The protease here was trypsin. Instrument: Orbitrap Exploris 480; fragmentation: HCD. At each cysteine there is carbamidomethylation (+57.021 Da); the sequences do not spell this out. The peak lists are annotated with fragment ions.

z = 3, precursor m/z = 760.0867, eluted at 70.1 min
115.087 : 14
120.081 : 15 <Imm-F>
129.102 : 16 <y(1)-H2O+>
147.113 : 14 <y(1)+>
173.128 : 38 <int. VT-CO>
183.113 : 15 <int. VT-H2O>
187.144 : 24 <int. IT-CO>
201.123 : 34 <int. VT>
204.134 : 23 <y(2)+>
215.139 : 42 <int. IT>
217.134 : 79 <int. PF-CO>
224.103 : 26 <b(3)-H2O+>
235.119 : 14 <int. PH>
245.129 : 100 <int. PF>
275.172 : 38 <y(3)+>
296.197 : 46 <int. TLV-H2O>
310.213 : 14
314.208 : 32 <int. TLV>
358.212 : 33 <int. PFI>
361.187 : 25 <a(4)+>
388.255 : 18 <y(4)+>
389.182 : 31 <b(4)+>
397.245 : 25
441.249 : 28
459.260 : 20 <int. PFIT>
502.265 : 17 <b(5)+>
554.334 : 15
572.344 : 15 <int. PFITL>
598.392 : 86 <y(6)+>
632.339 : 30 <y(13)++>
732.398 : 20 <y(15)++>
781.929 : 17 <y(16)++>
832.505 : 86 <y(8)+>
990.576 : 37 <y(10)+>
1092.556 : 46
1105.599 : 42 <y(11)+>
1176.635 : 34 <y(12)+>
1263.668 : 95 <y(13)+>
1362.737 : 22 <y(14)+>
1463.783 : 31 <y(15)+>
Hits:
1. GSPFITLVTVSADGTPHPIIAGK: confident
Modified residues: none
Formula: C104H168N26O31
Mass error: +0.6 ppm
Cleavages seen: 15 of 22
Peptide ends: one end was not made by the enzyme
Order not shown by the fragments: G1-F4, T6-L7, G14-T15, P16-H17, P18-I19